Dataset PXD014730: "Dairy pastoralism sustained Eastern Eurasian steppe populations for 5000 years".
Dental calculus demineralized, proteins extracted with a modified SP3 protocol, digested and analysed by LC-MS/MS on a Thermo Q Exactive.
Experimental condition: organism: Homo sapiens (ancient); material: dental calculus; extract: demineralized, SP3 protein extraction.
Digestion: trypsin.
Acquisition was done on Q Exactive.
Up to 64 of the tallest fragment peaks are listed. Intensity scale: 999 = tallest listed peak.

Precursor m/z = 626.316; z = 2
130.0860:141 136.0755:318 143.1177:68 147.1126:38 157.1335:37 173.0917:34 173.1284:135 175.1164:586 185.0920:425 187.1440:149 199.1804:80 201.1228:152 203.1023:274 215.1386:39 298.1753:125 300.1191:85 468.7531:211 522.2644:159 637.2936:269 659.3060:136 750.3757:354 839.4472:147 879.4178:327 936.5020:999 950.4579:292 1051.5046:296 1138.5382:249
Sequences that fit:
1) ISTAEIDEAFR, probability 0.99
Modifications: none
Elemental formula: C54H86N14O20
Theoretical neutral mass: 1250.6143 Da
Explained intensity: 47%
Bonds covered: 8 of 10
Measured neutral mass: 1250.617 Da
Identified fragments: int(TA) = 173.0917; a(2) = 173.1284; y(1) = 175.1164; b(2) = 201.1228; y(4) = 522.2644; y(5) = 637.2936; y(6) = 750.3757; y(7) = 879.4178; y(8) = 950.4579; y(9) = 1051.5046; y(10) = 1138.5382